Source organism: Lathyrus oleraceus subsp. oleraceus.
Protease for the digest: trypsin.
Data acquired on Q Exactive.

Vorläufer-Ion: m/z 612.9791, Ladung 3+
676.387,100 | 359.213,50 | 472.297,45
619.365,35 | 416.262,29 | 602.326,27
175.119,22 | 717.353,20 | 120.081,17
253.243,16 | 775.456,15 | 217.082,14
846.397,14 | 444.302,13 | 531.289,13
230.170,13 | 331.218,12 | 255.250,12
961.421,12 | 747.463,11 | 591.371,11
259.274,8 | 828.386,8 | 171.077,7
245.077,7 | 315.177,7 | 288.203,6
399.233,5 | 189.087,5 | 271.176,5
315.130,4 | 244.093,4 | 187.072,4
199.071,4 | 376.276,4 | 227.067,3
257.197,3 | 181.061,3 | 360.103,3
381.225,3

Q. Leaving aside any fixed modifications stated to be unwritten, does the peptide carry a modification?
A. Yes. What should be reported: a TMT 6/10/11-plex tag on the N-terminus.

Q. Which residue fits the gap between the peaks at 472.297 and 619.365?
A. The residue mass of phenylalanine (F) is 147.068, which matches the gap of 147.068.

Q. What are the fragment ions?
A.
y1: 175.119
y2: 288.203
y3: 416.262
y4: 531.289
y5: 602.326
y6: 717.353
y7: 846.397
y8: 961.421
b1: 359.213
b2: 472.297
b3: 619.365
b4: 676.387
b5: 775.456
y2-NH3: 271.176
y3-NH3: 399.233
y7-H2O: 828.386
a1: 331.218
a2: 444.302
a3: 591.371
a5: 747.463
DA internal: 187.072
TD-CO internal: 189.087
TD-H2O internal: 199.071
TD internal: 217.082
DE-H2O internal: 227.067
DQ internal: 244.093
DE internal: 245.077
ADQ internal: 315.130
DED internal: 360.103
immonium F: 120.081
whole tag: 230.170

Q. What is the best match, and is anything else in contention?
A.
#1 (+229.16)-EIFGVTDEDADQLR (near certain, 99%)

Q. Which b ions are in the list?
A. b1, b2, b3, b4 and b5.

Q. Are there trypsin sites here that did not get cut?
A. Count: 0.

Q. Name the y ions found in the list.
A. y1, y2, y3, y4, y5, y6, y7 and y8.